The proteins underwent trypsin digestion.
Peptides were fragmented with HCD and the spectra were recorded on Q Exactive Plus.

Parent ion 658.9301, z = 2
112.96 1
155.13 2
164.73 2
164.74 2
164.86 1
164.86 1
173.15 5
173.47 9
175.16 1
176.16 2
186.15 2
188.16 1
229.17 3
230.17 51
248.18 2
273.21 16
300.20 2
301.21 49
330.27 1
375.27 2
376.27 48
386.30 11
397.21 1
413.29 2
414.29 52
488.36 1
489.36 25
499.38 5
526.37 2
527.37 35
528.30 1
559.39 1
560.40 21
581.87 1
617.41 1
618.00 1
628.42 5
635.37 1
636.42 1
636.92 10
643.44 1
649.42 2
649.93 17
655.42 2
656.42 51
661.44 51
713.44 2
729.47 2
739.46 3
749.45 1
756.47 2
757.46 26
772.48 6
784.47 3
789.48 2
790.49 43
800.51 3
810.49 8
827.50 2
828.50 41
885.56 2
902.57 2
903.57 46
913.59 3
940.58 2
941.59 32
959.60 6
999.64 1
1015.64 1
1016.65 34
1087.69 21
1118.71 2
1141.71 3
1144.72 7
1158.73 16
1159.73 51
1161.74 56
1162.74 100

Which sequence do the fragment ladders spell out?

A precursor at m/z 658.9301 with charge 2+ means a neutral mass of 1315.846 Da.

The y ions, taken from the C-terminus, build up from water plus a proton (19.018):
y1 376.27: +357.25 = K(+229.16)
y2 489.36: +113.09 = L/I
y3 560.40: +71.04 = A
y4 661.44: +101.04 = T
y5 790.49: +129.05 = E
y6 903.57: +113.08 = L/I
y7 1016.65: +113.08 = L/I
Subtract the last y ion from the whole peptide (MH+): 300.20 = A with the terminal +229.16

The b series is read from the N-terminus and starts from a proton (1.007):
b1 301.21: +300.20 = A with the terminal +229.16
b2 414.29: +113.08 = L/I
b3 527.37: +113.08 = L/I
b4 656.42: +129.05 = E
b5 757.46: +101.04 = T
b6 828.50: +71.04 = A
b7 941.59: +113.09 = L/I
Delta mass, final b ion to full peptide (MH+ minus water): 357.25 = K(+229.16)

Matched peptide: [TMT6plex]-ALLETAIK[TMT6plex]. Calculated mass: 1315.848 Da. Telling L from I takes more than these masses.

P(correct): 99%
Peak annotations: 376.27 -> y1; 489.36 -> y2; 560.40 -> y3; 661.44 -> y4; 790.49 -> y5; 903.57 -> y6; 1016.65 -> y7; 301.21 -> b1; 414.29 -> b2; 527.37 -> b3; 656.42 -> b4; 757.46 -> b5; 828.50 -> b6; 941.59 -> b7; 643.44 -> y4-18; 772.48 -> y5-18; 885.56 -> y6-18; 739.46 -> b5-18; 810.49 -> b6-18; 273.21 -> a1; 386.30 -> a2; 499.38 -> a3; 628.42 -> a4; 729.47 -> a5; 800.51 -> a6; 913.59 -> a7; 649.93 -> precursor-18^2; 230.17 -> intact tag